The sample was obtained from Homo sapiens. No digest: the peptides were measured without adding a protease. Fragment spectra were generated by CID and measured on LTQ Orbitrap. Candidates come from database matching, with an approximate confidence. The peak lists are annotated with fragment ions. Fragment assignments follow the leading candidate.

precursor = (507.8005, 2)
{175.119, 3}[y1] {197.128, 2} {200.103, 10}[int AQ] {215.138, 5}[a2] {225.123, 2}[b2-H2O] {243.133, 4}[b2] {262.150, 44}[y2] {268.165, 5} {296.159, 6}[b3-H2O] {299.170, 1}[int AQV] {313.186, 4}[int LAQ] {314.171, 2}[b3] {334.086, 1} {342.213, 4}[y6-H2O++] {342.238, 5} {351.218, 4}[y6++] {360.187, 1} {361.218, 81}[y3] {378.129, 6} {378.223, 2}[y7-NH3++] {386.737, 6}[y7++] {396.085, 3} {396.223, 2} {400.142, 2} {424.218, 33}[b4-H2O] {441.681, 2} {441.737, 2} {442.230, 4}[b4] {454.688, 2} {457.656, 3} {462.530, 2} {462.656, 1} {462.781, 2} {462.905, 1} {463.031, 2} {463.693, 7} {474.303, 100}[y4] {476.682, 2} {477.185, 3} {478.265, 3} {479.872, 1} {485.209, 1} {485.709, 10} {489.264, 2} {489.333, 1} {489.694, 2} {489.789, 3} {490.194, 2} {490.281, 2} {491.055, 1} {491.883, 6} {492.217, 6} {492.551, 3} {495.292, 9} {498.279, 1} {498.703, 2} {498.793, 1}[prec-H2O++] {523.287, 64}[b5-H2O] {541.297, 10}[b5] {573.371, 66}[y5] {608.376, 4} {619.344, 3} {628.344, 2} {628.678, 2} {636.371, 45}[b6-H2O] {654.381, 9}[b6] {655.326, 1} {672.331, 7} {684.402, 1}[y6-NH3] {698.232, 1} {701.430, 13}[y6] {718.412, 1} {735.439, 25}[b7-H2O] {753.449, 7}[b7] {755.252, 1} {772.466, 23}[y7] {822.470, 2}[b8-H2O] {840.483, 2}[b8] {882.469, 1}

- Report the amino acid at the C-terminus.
  The residue is arginine (R).

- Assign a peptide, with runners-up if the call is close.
  ELAQVIVSR
How sure: 99%
Other candidates: none

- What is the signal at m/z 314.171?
  Ion: b3. m/z: 314.171. Corresponds to the first 3 residues (ELA), charge 1+.

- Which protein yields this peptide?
  Cytokine-like nuclear factor N-PAC (GLYR1, Q49A26), residues 370 to 378.

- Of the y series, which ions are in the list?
  y1, y2, y3, y4, y5, y6 and y7.